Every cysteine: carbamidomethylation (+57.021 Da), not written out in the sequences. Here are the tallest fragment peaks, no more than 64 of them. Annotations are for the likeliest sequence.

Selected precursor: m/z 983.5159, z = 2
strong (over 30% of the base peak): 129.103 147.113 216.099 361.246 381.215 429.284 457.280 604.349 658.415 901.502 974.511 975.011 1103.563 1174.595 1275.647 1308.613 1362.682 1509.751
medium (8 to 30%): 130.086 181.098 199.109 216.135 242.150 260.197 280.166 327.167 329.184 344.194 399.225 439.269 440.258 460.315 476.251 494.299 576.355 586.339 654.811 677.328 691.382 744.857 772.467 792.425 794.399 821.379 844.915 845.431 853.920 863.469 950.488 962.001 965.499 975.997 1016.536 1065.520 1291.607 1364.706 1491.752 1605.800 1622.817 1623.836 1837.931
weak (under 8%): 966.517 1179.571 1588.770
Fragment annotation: 147.113 [y1], 260.197 [y2], 361.246 [y3], 460.315 [y4], 658.415 [y6], 901.502 [y8], 1016.536 [y9], 1103.563 [y10], 1174.595 [y11], 1275.647 [y12], 1362.682 [y13], 1509.751 [y14], 1622.817 [y15], 1837.931 [y17], 216.135 [b2], 344.194 [b3], 457.280 [b4], 604.349 [b5], 691.382 [b6], 792.425 [b7], 863.469 [b8], 950.488 [b9], 1065.520 [b10], 1179.571 [b11], 1308.613 [b12], 654.811 [b12++], 1605.800 [b15], 853.920 [b16++], 129.103 [y1-H2O], 130.086 [y1-NH3], 1491.752 [y14-H2O], 199.109 [b2-NH3], 327.167 [b3-NH3], 439.269 [b4-H2O], 586.339 [b5-H2O], 744.857 [b14-H2O++], 1588.770 [b15-NH3], 794.399 [b15-H2O++], 844.915 [b16-H2O++], 429.284 [a4], 576.355 [a5], 974.511 [precursor-H2O++], 975.011 [precursor-NH3++], 216.099 [int SQ], 242.150 [int QI], 329.184 [int SQI], 399.225 [int PTVT], 476.251 [int SQIF]
Top hit: KSQIFSTASDNQ(+0.98)PTVTIK - probable, 95%
Elemental formula: C85H140N22O31 | Error: +6.0 ppm | Explained intensity: 85% | Bonds covered: 16 of 17 | Protein: Endoplasmic reticulum chaperone BiP (HSPA5, P11021) | Protein positions: 447-464 | Organism: Homo sapiens | Measured neutral mass: 1965.017 Da | Stretches of unproven order: P13-T14

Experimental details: The sample material stems from Homo sapiens. Cleaved with trypsin. The spectra were recorded with HCD fragmentation.